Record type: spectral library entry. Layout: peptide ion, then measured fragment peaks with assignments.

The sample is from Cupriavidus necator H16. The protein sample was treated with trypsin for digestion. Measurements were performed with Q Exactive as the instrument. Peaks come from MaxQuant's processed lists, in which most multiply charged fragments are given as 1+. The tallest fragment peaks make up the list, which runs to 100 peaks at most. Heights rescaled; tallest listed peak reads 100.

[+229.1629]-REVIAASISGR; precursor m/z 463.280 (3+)
101.072	3	?
102.056	13	imm E
110.072	5	?
112.088	47	imm R-NH3
113.072	10	?
115.087	8	?
116.071	5	?
119.082	5	?
120.082	3	?
141.103	5	?
143.118	3	?
157.098	3	?
158.093	13	y1-NH3
159.077	8	?
159.114	5	?
165.078	3	?
169.098	3	?
171.150	3	?
175.120	24	y1
183.089	4	?
183.113	5	?
187.145	8	?
193.640	9	b1++
199.653	5	?
201.124	3	?
229.119	5	?
229.177	4	?
230.171	10	cleaved tag
245.126	3	?
253.192	27	?
257.162	3	?
258.142	4	?
262.152	4	?
298.214	3	?
316.163	3	?
333.190	7	?
344.251	3	?
348.200	5	?
359.169	5	?
369.246	5	?
376.195	16	?
376.277	4	?
385.247	5	?
424.252	6	?
429.255	9	?
432.257	8	y4
440.320	4	?
447.269	5	?
457.280	15	precursor-H2O+++
468.315	11	?
482.335	3	?
489.280	13	?
519.280	3	?
525.340	6	?
531.327	5	?
537.337	7	?
541.373	4	?
546.336	4	?
551.357	3	?
569.365	6	?
586.390	18	a3
590.326	23	y6
594.362	4	?
597.357	29	b3-NH3
602.389	4	?
612.373	18	?
614.384	35	b3
630.384	15	?
636.405	4	?
643.354	9	y7-H2O
657.371	4	?
661.364	10	y7
675.378	3	?
685.458	10	?
696.426	10	?
707.445	3	?
713.452	8	?
740.407	6	?
798.469	4	?
814.501	28	?
825.468	11	?
839.495	8	?
842.496	100	?
910.569	5	?
913.567	7	?
938.564	3	b7-H2O
941.564	41	?
956.575	4	b7
1012.639	7	?
1040.633	13	?
1060.606	4	?
1097.654	17	?
1170.697	3	?
1215.728	11	?
1232.706	4	?
1287.257	3	?
1326.808	14	?
1354.806	7	?
1370.815	10	?
1387.823	50	precursor
Conf.: strong

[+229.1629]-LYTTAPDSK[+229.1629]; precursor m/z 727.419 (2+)
101.072	6	?
102.056	1	?
110.072	3	?
112.088	1	?
120.082	2	?
136.077	4	imm Y
143.119	1	?
155.127	3	?
156.124	2	?
158.094	1	?
167.094	1	?
173.151	11	?
175.120	5	?
186.154	8	?
188.161	1	?
197.130	1	?
216.100	1	?
229.167	2	?
229.188	1	?
230.116	2	?
230.172	84	cleaved tag
242.151	1	?
273.214	6	?
274.175	1	?
301.209	7	?
309.191	1	?
313.245	1	?
315.261	18	a1
343.256	30	b1
348.158	1	?
358.174	1	?
376.278	15	y1
402.256	4	?
462.307	1	?
463.310	42	y2
478.325	5	a2
506.320	17	b2
520.275	2	?
521.270	3	?
530.317	8	?
547.342	2	?
563.341	2	?
578.338	2	y3
578.415	2	?
579.372	3	a3
589.357	2	b3-H2O
607.368	11	b3
630.380	3	?
657.379	1	y4-H2O
658.375	4	?
659.377	9	?
664.387	5	?
674.385	1	?
675.390	36	y4
680.419	3	a4
690.405	5	b4-H2O
690.731	2	?
708.415	13	b4
733.535	4	?
735.426	2	?
746.427	10	y5
751.457	4	a5
761.441	6	b5-H2O
771.458	2	?
772.461	4	?
779.452	17	b5
847.476	9	y6
848.624	1	?
900.523	1	?
948.523	10	y7
976.690	1	?
991.533	11	b7
1014.560	2	?
1062.712	6	?
1078.565	1	b8
1093.576	1	y8-H2O
1096.573	1	?
1111.586	12	y8
1163.759	3	?
1224.667	3	?
1277.807	4	?
1280.698	4	?
1298.715	33	?
1405.862	4	?
1409.808	5	?
1417.831	3	?
1435.825	5	?
1453.835	100	precursor
1518.947	2	?
1647.012	1	?
1802.038	5	?
1820.052	1	?
1948.148	2	?
2003.168	4	?
2006.180	3	?
2022.199	26	?
Conf.: very strong

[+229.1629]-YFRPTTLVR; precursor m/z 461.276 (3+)
102.056	3	?
110.072	15	?
112.088	21	imm R-NH3
113.072	4	?
115.087	15	?
116.072	10	?
120.082	79	imm F
132.082	5	?
134.046	5	?
134.077	3	?
136.077	20	imm Y
140.083	4	?
141.103	5	?
142.098	3	?
143.119	7	?
144.103	4	?
147.114	5	?
158.093	15	y1-NH3
167.094	11	?
168.078	15	?
171.114	9	?
173.150	6	?
175.120	67	y1
177.103	14	?
181.098	5	?
186.154	5	?
199.109	4	?
204.135	7	?
211.121	7	?
215.140	5	?
230.171	53	cleaved tag
255.146	3	?
257.162	7	y2-NH3
274.189	5	y2
282.145	6	?
287.152	9	?
290.188	4	?
301.209	3	?
315.261	4	?
343.256	7	?
345.199	6	?
347.176	10	?
358.230	3	?
365.240	6	a1
376.278	23	?
387.273	7	y3
393.235	27	b1
400.277	5	?
459.280	4	?
470.307	4	y4-H2O
487.274	13	?
488.321	17	y4
489.360	5	?
490.321	3	?
512.308	6	a2
531.278	6	?
540.304	12	b2
544.333	5	?
557.331	12	?
561.312	5	?
570.385	10	?
583.385	4	?
586.321	5	?
589.368	14	y5
603.404	5	?
642.396	4	?
651.383	5	?
662.318	9	?
668.409	14	a3
679.378	16	b3-NH3
686.421	48	y6
689.457	4	?
696.406	16	b3
700.363	13	?
757.434	4	?
768.498	4	?
926.523	4	?
951.526	8	?
954.521	3	?
967.561	12	a6
972.562	6	y8-NH3
977.544	6	b6-H2O
989.592	7	y8
995.555	14	b6
1025.589	5	?
1036.617	7	?
1064.611	5	?
1080.647	26	a7
1108.638	19	b7
1152.654	6	?
1167.648	3	?
1179.717	11	a8
1182.672	7	?
1207.706	6	b8
1209.675	8	?
1224.715	5	?
1226.699	52	?
1322.774	8	?
1337.792	11	?
1381.821	100	precursor
Conf.: very strong

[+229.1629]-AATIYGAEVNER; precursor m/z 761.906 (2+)
101.072	2	?
102.056	4	imm E
110.072	2	?
112.088	5	imm R-NH3
115.088	1	?
116.072	2	?
120.082	3	?
136.077	7	imm Y
141.103	2	?
143.119	2	?
145.062	2	?
145.097	2	?
157.109	1	y1-H2O
158.093	5	y1-NH3
167.093	1	?
169.098	4	?
173.093	1	?
173.151	7	?
175.120	27	y1
183.114	1	?
186.154	7	?
187.145	2	?
197.129	1	?
201.088	2	?
215.140	3	?
216.099	7	?
221.093	2	?
226.083	4	?
226.119	1	?
229.168	2	?
230.171	47	cleaved tag
240.135	1	?
244.094	11	?
244.130	1	?
268.167	2	?
273.214	11	a1
287.136	2	y2-NH3
298.178	4	?
301.209	19	b1
304.163	3	y2
315.261	6	?
327.132	7	?
343.253	18	?
345.142	4	?
357.177	1	int GAEV
372.246	14	b2
375.222	2	?
376.278	4	?
384.153	2	?
401.180	5	y3-NH3
414.294	5	?
421.173	2	int YGAE
429.268	3	?
440.216	2	?
445.299	4	a3
455.284	2	b3-H2O
456.339	4	?
473.294	22	b3
473.329	2	?
485.331	2	?
486.334	3	?
500.248	1	y4-NH3
517.275	10	y4
523.253	3	?
541.264	3	?
545.334	4	?
557.388	1	?
558.383	3	a4
568.367	3	b4-H2O
585.377	4	?
586.378	15	b4
611.374	1	?
656.421	2	?
717.355	1	y6
721.446	1	a5
743.454	3	?
749.441	6	b5
774.376	7	y7
806.464	15	b6
808.454	2	?
826.461	3	?
849.503	1	a7
877.500	9	b7
937.439	11	y8
978.552	2	a8
999.527	1	?
1006.543	14	b8
1050.528	6	y9
1105.613	2	b9
1151.569	9	y10
1219.648	2	b10
1222.609	12	y11
1293.646	8	?
1323.661	2	?
1348.693	1	b11
1350.668	7	?
1367.690	56	?
1478.781	2	?
1504.790	7	?
1522.807	100	precursor
Conf.: very strong

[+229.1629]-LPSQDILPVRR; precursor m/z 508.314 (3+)
101.072	13	imm Q
102.056	5	?
104.054	4	?
110.072	11	?
112.088	13	imm R-NH3
115.051	9	?
115.088	6	?
116.072	5	?
117.067	55	?
120.082	13	?
133.062	10	?
136.077	8	?
143.083	8	?
143.119	4	?
157.099	4	?
157.110	4	y1-H2O
157.135	7	?
158.094	11	y1-NH3
168.078	4	?
169.135	7	?
171.078	11	?
173.151	10	?
175.120	85	y1
185.094	4	?
185.166	9	?
186.089	9	?
186.155	5	?
187.109	4	?
197.130	5	?
199.182	11	?
201.125	9	?
204.099	18	?
212.630	5	?
213.161	4	?
214.084	4	?
215.116	5	?
220.659	4	?
227.177	4	?
229.120	7	?
230.172	88	cleaved tag
232.094	56	?
232.142	7	?
244.094	4	?
263.683	5	?
284.162	4	?
315.262	20	a1
328.186	11	?
344.260	6	?
345.179	7	?
345.226	7	?
353.232	9	int PVR
371.243	17	?
376.278	22	?
377.240	6	?
395.252	8	?
428.180	16	int PSQD
433.299	22	?
458.311	36	?
467.312	6	?
473.331	9	?
485.323	7	?
510.317	43	y4-NH3
527.344	100	b3
532.368	7	?
564.328	7	?
571.323	4	?
573.338	34	?
597.410	5	?
623.402	10	y5-NH3
637.390	8	b4-H2O
640.429	22	y5
655.403	8	b4
663.396	6	?
672.407	52	?
672.522	4	?
685.506	52	?
697.485	6	?
700.517	7	?
735.392	6	?
753.403	6	b5-NH3
753.514	35	y6
770.427	79	b5
785.491	35	?
785.605	4	?
813.601	13	?
856.527	5	?
861.616	4	?
868.540	4	y7
883.511	11	b6
891.508	13	?
926.687	5	?
1014.520	9	?
1014.659	75	?
1015.735	28	?
1024.584	4	?
1163.662	4	y10-NH3
1180.684	29	y10
1366.814	23	?
1409.808	12	?
1523.938	33	?
Conf.: very strong